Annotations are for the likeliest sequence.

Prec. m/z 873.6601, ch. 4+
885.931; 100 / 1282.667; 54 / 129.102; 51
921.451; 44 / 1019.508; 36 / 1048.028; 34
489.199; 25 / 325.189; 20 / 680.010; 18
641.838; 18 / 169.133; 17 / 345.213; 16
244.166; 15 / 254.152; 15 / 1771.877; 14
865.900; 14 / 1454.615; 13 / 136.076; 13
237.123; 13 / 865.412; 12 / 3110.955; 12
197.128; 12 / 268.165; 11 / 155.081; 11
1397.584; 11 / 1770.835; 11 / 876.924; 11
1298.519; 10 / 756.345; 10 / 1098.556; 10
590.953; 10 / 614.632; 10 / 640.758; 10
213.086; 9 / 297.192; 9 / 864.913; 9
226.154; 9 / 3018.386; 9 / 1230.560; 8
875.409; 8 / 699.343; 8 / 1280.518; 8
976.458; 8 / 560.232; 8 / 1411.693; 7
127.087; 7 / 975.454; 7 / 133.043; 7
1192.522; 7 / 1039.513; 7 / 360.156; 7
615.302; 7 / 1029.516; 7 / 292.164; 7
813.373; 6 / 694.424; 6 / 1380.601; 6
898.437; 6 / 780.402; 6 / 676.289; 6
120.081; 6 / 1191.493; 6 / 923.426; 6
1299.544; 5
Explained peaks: 244.166 [y(2) +PK]; 345.213 [y(3) +T]; 694.424 [y(6) +HLV]; 1282.667 [y(12)]; 641.838 [y(12)++]; 1411.693 [y(13) +E]; 1770.835 [y(16) +PDF]; 885.931 [y(16)++]; 590.953 [y(16)+++]; 921.451 [y(17)++ +A]; 614.632 [y(17)+++]; 1019.508 [y(19)++ +PV]; 680.010 [y(19)+++]; 1048.028 [y(20)++ +G]; 1298.519 [b(11)]; 1397.584 [b(12) +V]; 1454.615 [b(13) +G]; 129.102 [y(1)-H2O]; 226.154 [y(2)-H2O]; 876.924 [y(16)-H2O++]; 1039.513 [y(20)-NH3++]; 1280.518 [b(11)-H2O]; 640.758 [b(11)-H2O++]; 237.123 [a(2)]; 127.087 [internal GP-CO]; 155.081 [internal GP]; 169.133 [internal PV-CO]; 197.128 [internal PV]; 213.086 [internal PD]; 254.152 [internal VGP]; 268.165 [internal PVA]; 292.164 [internal YK]; 325.189 [internal GPVA]; 360.156 [internal PDF]; 489.199 [internal PDFE]; 120.081 [F immonium]; 133.043 [C(cam) immonium]; 136.076 [Y immonium]
Suggested sequence: TYKPSTEDC[Carbamidomethyl]ESVGPVAPDFEPSTSTDHLVTPK
Confidence: probable
Not ruled out: none
Modifications: carbamidomethylation on C9
Chemical formula: C151H231N37O56S
Calculated mass: 3490.6086 Da
Error: +0.8 ppm
Share of listed intensity explained: 76%
Bond coverage: 10 of 31
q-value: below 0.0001
From protein: Mediator of DNA damage checkpoint protein 1 (Mdc1, Q5PSV9)
Location: 1323-1354
Protein's organism: Mus musculus
Stretches of unproven order: T1-S11, P14-V15, P17-F19, P21-D26, H27-V29, P31-K32

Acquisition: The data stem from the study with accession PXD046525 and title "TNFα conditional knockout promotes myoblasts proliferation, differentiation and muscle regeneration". Source species: Mus musculus. Experimental condition: material: primary myoblasts; genotype: floxed control (Tnf flox); time: 2 days differentiation; extract: nuclear protein fraction. Proteolytic enzyme: trypsin. Fragmentation by HCD; spectra measured on Orbitrap Exploris 480.